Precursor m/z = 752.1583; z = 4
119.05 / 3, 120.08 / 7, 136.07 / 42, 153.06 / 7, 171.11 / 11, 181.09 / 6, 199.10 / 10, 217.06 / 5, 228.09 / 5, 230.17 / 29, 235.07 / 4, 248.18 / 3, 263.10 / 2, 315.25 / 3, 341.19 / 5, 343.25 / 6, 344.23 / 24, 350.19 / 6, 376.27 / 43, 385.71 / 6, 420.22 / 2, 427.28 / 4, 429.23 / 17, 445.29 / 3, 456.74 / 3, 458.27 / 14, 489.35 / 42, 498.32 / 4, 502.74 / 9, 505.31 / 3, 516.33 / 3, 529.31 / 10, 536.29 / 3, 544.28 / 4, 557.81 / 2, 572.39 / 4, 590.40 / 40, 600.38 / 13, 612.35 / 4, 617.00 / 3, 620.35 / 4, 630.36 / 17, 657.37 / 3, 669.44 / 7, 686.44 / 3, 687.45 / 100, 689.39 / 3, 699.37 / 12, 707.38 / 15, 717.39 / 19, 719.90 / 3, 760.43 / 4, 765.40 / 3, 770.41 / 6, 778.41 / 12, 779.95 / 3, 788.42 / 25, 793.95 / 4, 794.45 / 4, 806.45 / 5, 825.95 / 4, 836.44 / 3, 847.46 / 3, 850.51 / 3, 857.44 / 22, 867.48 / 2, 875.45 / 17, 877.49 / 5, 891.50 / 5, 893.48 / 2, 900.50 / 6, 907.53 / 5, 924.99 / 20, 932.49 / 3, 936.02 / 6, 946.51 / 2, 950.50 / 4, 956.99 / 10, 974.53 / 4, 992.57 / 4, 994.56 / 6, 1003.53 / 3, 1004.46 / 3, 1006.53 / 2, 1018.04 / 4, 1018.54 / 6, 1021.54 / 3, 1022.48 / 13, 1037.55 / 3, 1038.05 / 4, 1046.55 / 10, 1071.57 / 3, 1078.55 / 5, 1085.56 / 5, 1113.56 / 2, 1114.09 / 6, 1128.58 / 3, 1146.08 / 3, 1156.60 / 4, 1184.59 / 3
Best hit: [TMT6plex]-IDATSASM[Oxidation]LASK[TMT6plex]FDVSGYPTIK[TMT6plex]
Estimated confidence: firm, 99%
Mods: a TMT 6/10/11-plex tag on the N-terminus, oxidation on M8, a TMT 6/10/11-plex tag on K12 and a TMT 6/10/11-plex tag on K22
Calculated mass: 3004.6400 Da
Cleavages seen: 19 of 21
From protein: Protein disulfide-isomerase A4 (Pdia4, P08003)
Protein's organism: Mus musculus
Neutral mass: 3004.604 Da
Peaks accounted for:
- 687.45: y(4)
- 376.27: y(1)
- 489.35: y(2)
- 136.07: immonium Y
- 590.40: y(3)
- 230.17: whole tag
- 788.42: b(6)
- 344.23: y(4)++
- 857.44: b(7)-H2O
- 717.39: b(5)
- 875.45: b(7)
- 630.36: b(4)
- 707.38: int(SK[TMT6plex]FD)
- 458.27: b(2)
- 1022.48: b(8)
- 699.37: b(5)-H2O
- 171.11: int(PT-CO)
- 199.10: int(PT)
- 956.99: b(14)++
- 529.31: b(3)
- 669.44: y(4)-H2O
- 120.08: immonium F
- 770.41: b(6)-H2O
- 900.50: y(12)++
- 936.02: y(13)++
- 343.25: b(1)
- 181.09: int(PT-H2O)
- 994.56: y(7)
- 891.50: y(12)-H2O++
- 1078.55: b(17)++
- 217.06: int(SM[Oxidation]-H2O)
- 907.53: y(6)
- 620.35: int(K[TMT6plex]FD)
- 612.35: b(4)-H2O
- 572.39: y(3)-H2O
- 825.95: b(12)++
- 235.07: int(SM[Oxidation])
- 498.32: int(ASK[TMT6plex]-H2O)
- 992.57: y(14)++
- 760.43: a(6)
- 427.28: int(SK[TMT6plex]-H2O)
- 850.51: y(5)
- 516.33: int(ASK[TMT6plex])
- 315.25: a(1)
- 847.46: a(7)
- 445.29: int(SK[TMT6plex])
- 1071.57: b(9)-CH4SO
- 689.39: a(5)
- 263.10: int(FD)
- 1006.53: b(15)++

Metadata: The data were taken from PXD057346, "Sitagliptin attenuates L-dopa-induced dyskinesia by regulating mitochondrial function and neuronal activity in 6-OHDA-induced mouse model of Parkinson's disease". The biological source of the sample is Mus musculus. Recorded for this sample: run type: fraction series; material: striatum; mixed conditions: vehicle + L-dopa and sitagliptin + L-dopa; fraction: fraction 01. Proteins were proteolysed with trypsin. Instrument = Orbitrap Exploris 240; fragmentation = HCD.